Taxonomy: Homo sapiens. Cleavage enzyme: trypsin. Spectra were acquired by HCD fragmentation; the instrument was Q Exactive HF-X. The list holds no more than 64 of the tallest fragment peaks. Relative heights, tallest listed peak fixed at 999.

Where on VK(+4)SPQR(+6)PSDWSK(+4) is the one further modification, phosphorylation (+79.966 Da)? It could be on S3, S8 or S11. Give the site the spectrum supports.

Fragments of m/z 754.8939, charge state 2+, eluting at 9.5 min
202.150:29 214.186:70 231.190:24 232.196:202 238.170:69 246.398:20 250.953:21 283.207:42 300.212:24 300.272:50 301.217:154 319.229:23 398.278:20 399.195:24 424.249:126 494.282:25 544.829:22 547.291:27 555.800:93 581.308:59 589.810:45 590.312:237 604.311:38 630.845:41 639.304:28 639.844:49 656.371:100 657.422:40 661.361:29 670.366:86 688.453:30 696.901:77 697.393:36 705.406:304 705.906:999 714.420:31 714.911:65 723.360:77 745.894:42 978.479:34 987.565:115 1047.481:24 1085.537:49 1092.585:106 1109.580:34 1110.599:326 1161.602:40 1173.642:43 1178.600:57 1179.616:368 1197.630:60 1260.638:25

The modification is located at S3, i.e. VK(+4)S(ph)PQR(+6)PSDWSK(+4). On the basis of y9^2+ at 555.800, y6 at 723.360 and y9 at 1110.599, the site that fits is S3, not S8. S3 accounts for y3 at 424.249, y9^2+ at 555.800 and y9 at 1110.599, which S11 cannot do.

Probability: 0.99
Matched peaks: 705.906 (precursor-H3PO4^2+), 1179.616 (y10-H3PO4), 1110.599 (y9), 590.312 (y10-H3PO4^2+), 232.196 (b2), 301.217 (b3-H3PO4), 424.249 (y3), 987.565 (b9-H3PO4), 1092.585 (y9-H2O), 656.371 (y11-H3PO4^2+), 555.800 (y9^2+), 723.360 (y6), 214.186 (b2-H2O), 238.170 (y2), 1085.537 (b9), 1173.642 (b10-H3PO4), 745.894 (precursor-H2O^2+), 630.845 (b11-H3PO4^2+), 688.453 (b6-H3PO4), 639.304 (y10^2+), 547.291 (y9-NH3^2+), 494.282 (b9-H3PO4^2+), 399.195 (b3)